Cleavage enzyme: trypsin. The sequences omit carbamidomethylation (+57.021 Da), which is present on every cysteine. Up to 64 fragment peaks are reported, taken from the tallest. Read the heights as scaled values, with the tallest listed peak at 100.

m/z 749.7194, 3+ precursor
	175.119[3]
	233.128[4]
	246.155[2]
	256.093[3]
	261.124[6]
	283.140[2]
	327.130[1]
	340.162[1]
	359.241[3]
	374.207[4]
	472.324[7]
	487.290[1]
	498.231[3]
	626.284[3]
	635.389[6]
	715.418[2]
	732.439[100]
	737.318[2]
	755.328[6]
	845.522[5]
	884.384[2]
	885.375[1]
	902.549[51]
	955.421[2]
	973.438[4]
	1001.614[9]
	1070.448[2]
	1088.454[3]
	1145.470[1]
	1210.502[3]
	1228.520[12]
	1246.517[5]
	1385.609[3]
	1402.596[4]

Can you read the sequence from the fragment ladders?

For precursor m/z 749.7194 and charge 3+: neutral mass 2246.136 Da.

Beginning at water plus a proton (19.018), read the y ions from the C-terminus:
y1 175.119: +156.101 = R
y2 246.155: +71.036 = A
y3 359.241: +113.086 = L/I
y4 472.324: +113.083 = L/I
y5 635.389: +163.065 = Y
y6 732.439: +97.050 = P
y7 845.522: +113.083 = L/I
y8 902.549: +57.027 = G
y9 1001.614: +99.065 = V
Last y ion to MH+: 1245.53 = residues left unassigned

b series (read from the N-terminus; start 1.007, a proton):
b 498.231: +497.224 = residues left unassigned
b 626.284: +128.053 = Q
b 755.328: +129.044 = E
b 973.438: +218.110 = a gap that may be A + F (this step gives no order)
b 1088.454: +115.016 = D
b 1145.470: +57.016 = G
b 1246.517: +101.047 = T
b 1402.596: +156.079 = a gap that may be G + V (this step gives no order)

Sequence with mass gaps: <497.224>QE<218.110>DGTVGLPYLLAR. Leu and Ile weigh the same, so both are written L.

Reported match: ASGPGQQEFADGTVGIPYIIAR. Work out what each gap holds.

ASGPGQ accounts for the 497.224 gap (calc. 497.223).
FA accounts for the 218.110 gap (calc. 218.106).
Total: 2246.133 Da calculated, 2246.136 Da from the precursor.

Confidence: very strong, 99%
Interpreted peaks: y(1) = 175.119 | y(2) = 246.155 | y(3) = 359.241 | y(4) = 472.324 | y(5) = 635.389 | y(6) = 732.439 | y(7) = 845.522 | y(8) = 902.549 | y(9) = 1001.614 | b(6) = 498.231 | b(7) = 626.284 | b(8) = 755.328 | b(10) = 973.438 | b(11) = 1088.454 | b(12) = 1145.470 | b(13) = 1246.517 | b(15) = 1402.596 | y(6)-NH3 = 715.418 | b(8)-H2O = 737.318 | b(9)-H2O = 884.384 | b(9)-NH3 = 885.375 | b(10)-H2O = 955.421 | b(11)-H2O = 1070.448 | b(13)-H2O = 1228.520 | b(15)-NH3 = 1385.609 | internal-PY-CO = 233.128 | internal-PY = 261.124 | internal-PGQ = 283.140 | internal-GPGQ = 340.162 | internal-IPY = 374.207 | internal-IPYI = 487.290